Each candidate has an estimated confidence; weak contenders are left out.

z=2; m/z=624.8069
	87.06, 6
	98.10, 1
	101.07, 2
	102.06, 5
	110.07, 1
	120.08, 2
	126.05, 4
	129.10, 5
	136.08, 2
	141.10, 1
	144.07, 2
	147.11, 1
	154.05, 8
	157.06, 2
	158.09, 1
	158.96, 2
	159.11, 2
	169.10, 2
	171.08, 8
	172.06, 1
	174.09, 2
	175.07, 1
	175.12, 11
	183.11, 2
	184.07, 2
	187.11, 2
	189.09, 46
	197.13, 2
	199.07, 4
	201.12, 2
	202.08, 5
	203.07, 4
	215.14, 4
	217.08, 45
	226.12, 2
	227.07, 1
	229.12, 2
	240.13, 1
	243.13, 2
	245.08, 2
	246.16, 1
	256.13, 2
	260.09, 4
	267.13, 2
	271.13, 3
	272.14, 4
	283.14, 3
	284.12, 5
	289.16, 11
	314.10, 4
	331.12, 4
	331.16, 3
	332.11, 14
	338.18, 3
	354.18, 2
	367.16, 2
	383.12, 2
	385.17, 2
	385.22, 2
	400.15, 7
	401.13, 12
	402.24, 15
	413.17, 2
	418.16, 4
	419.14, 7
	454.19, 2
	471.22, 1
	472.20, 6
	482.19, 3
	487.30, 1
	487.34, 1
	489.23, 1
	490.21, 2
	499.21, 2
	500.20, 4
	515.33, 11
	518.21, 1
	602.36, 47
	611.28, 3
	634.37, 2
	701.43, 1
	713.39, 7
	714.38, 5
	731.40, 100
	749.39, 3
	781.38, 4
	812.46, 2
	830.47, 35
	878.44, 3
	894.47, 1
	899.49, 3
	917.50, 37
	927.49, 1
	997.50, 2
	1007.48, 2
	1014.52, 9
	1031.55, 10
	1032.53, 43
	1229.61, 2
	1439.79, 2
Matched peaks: y1 +R at 175.12; y2 +N at 289.16; y3 +L at 402.24; y4 +L at 515.33; y5 +S at 602.36; y6 +E at 731.40; y7 +V at 830.47; y8 +S at 917.50; y9 +N[+0.9840] at 1032.53; b2 +SE at 217.08; b3 +N[+0.9840] at 332.11; b4 +S at 419.14; b5 +V at 518.21; y1-NH3 at 158.09; y2-NH3 at 272.14; y3-NH3 at 385.22; y6-H2O at 713.39; y7-H2O at 812.46; y8-H2O at 899.49; y9-H2O at 1014.52; b2-H2O at 199.07; b3-H2O at 314.10; b4-H2O at 401.13; b5-H2O at 500.20; a2 at 189.09; a5 at 490.21; int. SV-CO at 159.11; int. SV-H2O at 169.10; int. N[+0.9840]S-CO at 175.07; int. SL-H2O at 183.11; int. SV at 187.11; int. SL at 201.12; int. N[+0.9840]S at 203.07; int. EN[+0.9840]-H2O at 227.07; int. VE at 229.12; int. EN[+0.9840] at 245.08; Imm-N at 87.06; Imm-E at 102.06
Proposed peptide: SEN[+0.9840]SVESLLNR
Posterior probability: 99%
Alternatives: none in contention
Elemental formula: C50H85N15O22; Precursor error: -0.1 ppm; Matched intensity: 75%; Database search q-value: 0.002; Protein match: Protein translocase subunit SecY (secY, A0A060HJD1); Taxon: Nitrososphaera viennensis; Stretches of unproven order: S1-E2

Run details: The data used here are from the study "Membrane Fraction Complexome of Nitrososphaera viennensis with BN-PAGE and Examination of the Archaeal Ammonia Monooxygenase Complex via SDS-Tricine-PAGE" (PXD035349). Organism: Nitrososphaera viennensis EN76. Conditions of this sample: strain: EN76; material: membrane fraction; medium: freshwater medium with ammonium chloride and pyruvate; setting: continuous bioreactor culture; extract: n-dodecyl-beta-D-maltoside solubilised membrane proteins, gel bands. The protease used was trypsin. The peptides were measured on Q Exactive HF. Fragment m/z values are singly charged equivalents where a charge could be assigned, and as recorded otherwise.